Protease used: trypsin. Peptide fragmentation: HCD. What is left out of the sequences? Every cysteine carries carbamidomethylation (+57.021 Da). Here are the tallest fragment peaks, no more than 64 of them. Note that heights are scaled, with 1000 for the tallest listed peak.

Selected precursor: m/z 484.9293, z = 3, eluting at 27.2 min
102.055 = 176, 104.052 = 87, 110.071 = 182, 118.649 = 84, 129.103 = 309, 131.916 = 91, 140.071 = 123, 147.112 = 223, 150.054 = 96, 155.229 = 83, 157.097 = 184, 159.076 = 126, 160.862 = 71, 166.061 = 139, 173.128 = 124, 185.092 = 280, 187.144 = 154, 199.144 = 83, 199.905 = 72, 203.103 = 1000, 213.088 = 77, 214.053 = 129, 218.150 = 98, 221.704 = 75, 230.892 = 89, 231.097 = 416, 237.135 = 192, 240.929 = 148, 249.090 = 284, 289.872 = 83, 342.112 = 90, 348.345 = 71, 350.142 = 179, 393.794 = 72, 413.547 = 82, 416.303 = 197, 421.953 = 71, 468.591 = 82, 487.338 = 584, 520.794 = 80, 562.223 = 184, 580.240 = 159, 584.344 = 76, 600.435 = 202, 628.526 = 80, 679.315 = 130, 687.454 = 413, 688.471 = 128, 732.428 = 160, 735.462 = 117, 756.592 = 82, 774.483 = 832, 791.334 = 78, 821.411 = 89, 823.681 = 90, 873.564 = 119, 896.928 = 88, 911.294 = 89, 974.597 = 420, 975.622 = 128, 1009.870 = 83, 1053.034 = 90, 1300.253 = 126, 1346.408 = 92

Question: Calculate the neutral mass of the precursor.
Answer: Evaluating 3 × (m/z − 1.00728) gives 1451.766 Da.

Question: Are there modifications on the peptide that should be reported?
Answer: Yes. To be listed: oxidation on M4.

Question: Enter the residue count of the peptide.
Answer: Residue count: 13.

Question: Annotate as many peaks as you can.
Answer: 102.055 [imm. E], 104.052 [imm. M], 129.103 [y_1-H2O], 147.112 [y_1], 203.103 [a_2], 213.088 [b_2-H2O], 231.097 [b_2], 249.090 [internal-TM(+15.99)], 416.303 [y_3], 487.338 [y_4], 562.223 [b_5-H2O], 687.454 [y_6], 774.483 [y_7], 873.564 [y_8], 974.597 [y_9]

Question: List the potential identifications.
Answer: TETM(+15.99)TVSSLAIRK
Reliability: 0.99

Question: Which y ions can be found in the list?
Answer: y1, y3, y4, y6, y7, y8 and y9.